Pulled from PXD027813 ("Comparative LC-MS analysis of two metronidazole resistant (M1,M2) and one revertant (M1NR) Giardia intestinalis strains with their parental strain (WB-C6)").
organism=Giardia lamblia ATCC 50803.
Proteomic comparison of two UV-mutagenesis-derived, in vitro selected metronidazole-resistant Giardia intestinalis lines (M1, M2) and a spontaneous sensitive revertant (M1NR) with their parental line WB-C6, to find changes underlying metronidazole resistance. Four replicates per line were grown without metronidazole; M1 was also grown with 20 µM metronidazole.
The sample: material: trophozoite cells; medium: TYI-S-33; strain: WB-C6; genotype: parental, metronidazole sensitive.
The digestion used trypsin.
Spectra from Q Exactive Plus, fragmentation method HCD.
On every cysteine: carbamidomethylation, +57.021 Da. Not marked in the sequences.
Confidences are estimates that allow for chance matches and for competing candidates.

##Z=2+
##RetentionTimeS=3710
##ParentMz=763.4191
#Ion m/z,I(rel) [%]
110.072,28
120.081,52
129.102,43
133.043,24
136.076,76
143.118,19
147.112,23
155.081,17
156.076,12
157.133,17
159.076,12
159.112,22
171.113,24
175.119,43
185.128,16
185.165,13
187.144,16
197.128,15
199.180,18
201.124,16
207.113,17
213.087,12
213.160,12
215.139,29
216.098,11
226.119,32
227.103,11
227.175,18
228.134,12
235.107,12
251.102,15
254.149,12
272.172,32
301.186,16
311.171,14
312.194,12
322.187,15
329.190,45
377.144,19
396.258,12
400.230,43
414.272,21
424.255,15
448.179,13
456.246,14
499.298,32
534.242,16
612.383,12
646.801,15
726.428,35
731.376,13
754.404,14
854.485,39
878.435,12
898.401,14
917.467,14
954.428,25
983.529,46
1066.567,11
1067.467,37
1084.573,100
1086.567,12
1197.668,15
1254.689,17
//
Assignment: LGTGLTEQNLVAGPR
Estimated confidence: secure, 99%
Next best: nothing close
Matched intensity: 40% | Bonds covered: 11 of 14 | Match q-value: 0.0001 | Source protein: Uncharacterized protein (GL50803_007966, D3KH71) | Protein positions: 299-313 | Observed mass: 1524.824 Da
Annotation: 175.119 y1, 272.172 y2, 329.190 y3, 400.230 y4, 499.298 y5, 612.383 y6, 726.428 y7, 854.485 y8, 983.529 y9, 1084.573 y10, 171.113 b2, 1066.567 y10-18, 254.149 b3-18, 311.171 b4-18, 424.255 b5-18, 143.118 a2, 216.098 internal GTG, 226.119 internal AGP, 228.134 internal VAG